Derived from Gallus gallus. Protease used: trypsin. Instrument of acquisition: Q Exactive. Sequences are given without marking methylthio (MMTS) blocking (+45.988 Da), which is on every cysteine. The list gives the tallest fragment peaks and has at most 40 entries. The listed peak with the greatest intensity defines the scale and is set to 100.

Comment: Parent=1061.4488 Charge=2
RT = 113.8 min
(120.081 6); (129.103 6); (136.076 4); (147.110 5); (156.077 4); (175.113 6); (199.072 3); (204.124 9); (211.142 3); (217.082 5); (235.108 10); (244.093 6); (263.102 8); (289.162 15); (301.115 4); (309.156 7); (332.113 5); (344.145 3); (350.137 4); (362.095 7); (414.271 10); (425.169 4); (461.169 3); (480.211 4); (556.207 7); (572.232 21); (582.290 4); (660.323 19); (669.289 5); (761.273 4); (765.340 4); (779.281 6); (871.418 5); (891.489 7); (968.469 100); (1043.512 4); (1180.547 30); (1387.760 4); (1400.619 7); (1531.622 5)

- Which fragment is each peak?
  147.110 = y1 +K | 414.271 = y4 +PIG | 660.323 = y6 +PC | 871.418 = y8 +PN | 968.469 = y9 +P | 1180.547 = y11 +PD | 1400.619 = y13 +GY | 263.102 = b2 +DF | 350.137 = b3 +S | 779.281 = b7 | 129.103 = y1-H2O | 461.169 = b4-H2O | 761.273 = b7-H2O | 235.108 = a2 | 199.072 = int. SE-H2O | 211.142 = int. PI | 217.082 = int. SE | 244.093 = int. DQ | 301.115 = int. DQG | 309.156 = int. PPN | 120.081 = immonium F | 136.076 = immonium Y

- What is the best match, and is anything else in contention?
  DFSEDQGYPDPPNPCPIGK (prob. 0.99)

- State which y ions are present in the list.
  y1, y4, y6, y8, y9, y11 and y13.

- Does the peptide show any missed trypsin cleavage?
  Zero.

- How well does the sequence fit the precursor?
  Using the theoretical m/z of 1061.4482, one obtains an error of +0.5 ppm.